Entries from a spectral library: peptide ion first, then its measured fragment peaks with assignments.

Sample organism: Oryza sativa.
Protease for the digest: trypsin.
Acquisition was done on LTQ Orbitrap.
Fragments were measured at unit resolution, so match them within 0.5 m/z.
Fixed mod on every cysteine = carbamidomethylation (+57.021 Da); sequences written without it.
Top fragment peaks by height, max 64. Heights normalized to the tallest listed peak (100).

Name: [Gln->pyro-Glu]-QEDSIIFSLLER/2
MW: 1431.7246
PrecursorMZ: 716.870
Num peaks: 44
304.41 7
345.29 7
417.42 30 y3
425.10 6 b4-H2O
530.50 21 y4 or y9-H2O++
537.86 26
555.96 32 b5
557.01 7 b5 M+1
617.45 65 y5
618.43 5 y5 M+1
638.59 9
654.85 9
666.70 6
669.10 100 b6
670.21 9 b6 M+1
692.23 9
698.65 10
699.50 7
700.24 13
746.47 15 y6-H2O
750.74 6
764.52 61 y6
765.72 19
781.73 7
797.01 8
816.25 54 b7
817.29 6 b7 M+1
839.40 16
850.68 6
859.42 13 y7-H2O
877.53 42 y7
878.71 8 y7 M+1
880.75 12
894.74 5
903.31 10 b8
918.51 7
940.22 6
945.29 9
954.75 8
969.47 7
998.29 23 b9-H2O
1010.40 5
1129.37 30 b10
1258.05 10
Match probability: 99%

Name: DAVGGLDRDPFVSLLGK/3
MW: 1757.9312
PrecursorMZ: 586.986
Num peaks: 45
186.96 4 b2
241.05 3
285.56 3
286.23 4 b3
343.06 4 b4
399.94 1
430.72 11 y8++
431.43 2
450.36 3 b9++
479.22 1
498.61 2
513.15 3 b6
514.58 1
517.29 5 y5
525.05 21 y15+++
525.88 1
558.32 2
563.33 2
566.37 2
572.23 4 b11++
572.86 2
575.26 2
607.95 1
612.97 1
614.23 2
616.41 6 y6
621.90 6 b12++
623.99 14 y11++
680.37 5 y12++
708.91 14 y13++
709.61 4
710.58 1
712.05 1
713.53 1
737.37 100 y14++
737.99 27
738.83 2
739.80 2
763.51 2
778.21 3
787.06 32 y15++
860.51 5 y8
881.26 2
899.38 7 b9
975.93 1
Match probability: 99%

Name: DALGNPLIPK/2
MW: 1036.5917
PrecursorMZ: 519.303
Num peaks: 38
159.07 2 a2
187.12 5 b2
209.22 2
226.22 6 y2-H2O
227.14 1
244.18 53 y2
255.02 3
281.13 4
300.11 7 b3
357.27 17 y3 or b4
426.30 26 y8++
427.12 2
433.04 3
454.17 3 b5-NH3
471.11 8 b5
500.73 1
501.57 2
502.30 1
509.74 2
510.41 3 parent-H2O++
567.37 13 y5
623.35 1
663.44 4
664.39 4
681.34 20 b7 or y6
738.38 43 y7
739.20 1 y7 M+1
751.44 4
752.51 1
759.29 1
766.29 2
776.45 12 b8-H2O
777.36 11
794.27 100 b8
795.32 2 b8 M+1
851.45 9 y8
864.33 1
865.42 1
Match probability: 99%

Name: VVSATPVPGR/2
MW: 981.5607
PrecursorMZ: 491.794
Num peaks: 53
171.22 3 a2
175.25 2 y1
198.96 9 b2
215.17 1
260.14 2
271.19 1
286.10 1
310.97 1
313.84 2
329.28 19 y3
338.61 2
339.28 1
340.71 1
345.41 1
357.00 2
358.83 2
367.25 1
383.72 11 y8-H2O++
384.48 1
392.80 1
394.01 1
411.24 1
419.35 1
422.06 5
430.10 5
434.10 1
440.08 20 b5-H2O
456.50 2
458.08 39 b5
459.19 2 b5 M+1
470.20 1
473.69 8
474.58 4
475.36 7
482.89 100 parent-H2O++
484.01 2
484.66 3
525.32 89 y5
526.40 6 y5 M+1
571.12 1
573.38 1
583.99 1
589.86 2
626.36 23 y6
627.32 1 y6 M+1
636.45 3 b7-H2O
637.56 1 b7-H2O M+1
654.32 9 b7
697.42 5 y7
698.39 1 y7 M+1
766.27 4
784.44 46 y8
785.48 4 y8 M+1
Match probability: 99%

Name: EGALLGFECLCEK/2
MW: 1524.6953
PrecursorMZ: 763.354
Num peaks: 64
258.18 3
276.20 2
324.98 2
326.16 3
343.21 1
353.00 9 b4-H2O
354.24 1
371.10 4 b4
436.34 8 y3
438.27 3
439.22 3
456.31 3 a5
466.11 11 b5-H2O
484.26 7 b5
495.46 1
513.37 1
523.23 10 b6-H2O
541.39 3 b6
549.35 3 y4
575.24 1
578.31 4 y9++
634.92 7 y10++
641.21 2
642.33 2
649.28 3
650.02 1
656.34 2
660.20 1
670.34 6
676.12 4
685.34 2
688.36 5 b7
709.31 14 y5
710.40 3 y5 M+1
730.20 1
737.44 1
738.43 2
745.49 6
750.68 1
753.78 1
789.38 1
799.21 3
817.24 4 b8
820.35 2 y6-H2O
838.39 23 y6
839.40 1 y6 M+1
869.65 1
977.42 2 b9
980.93 2
982.61 2
985.43 14 y7
986.38 2 y7 M+1
1024.46 2 y8-H2O
1042.43 100 y8
1043.48 12 y8 M+1
1072.10 1
1090.31 5 b10
1091.51 1
1137.37 1
1155.45 21 y9
1156.46 7 y9 M+1
1250.47 3
1268.54 2 y10
1379.31 4
Match probability: 99%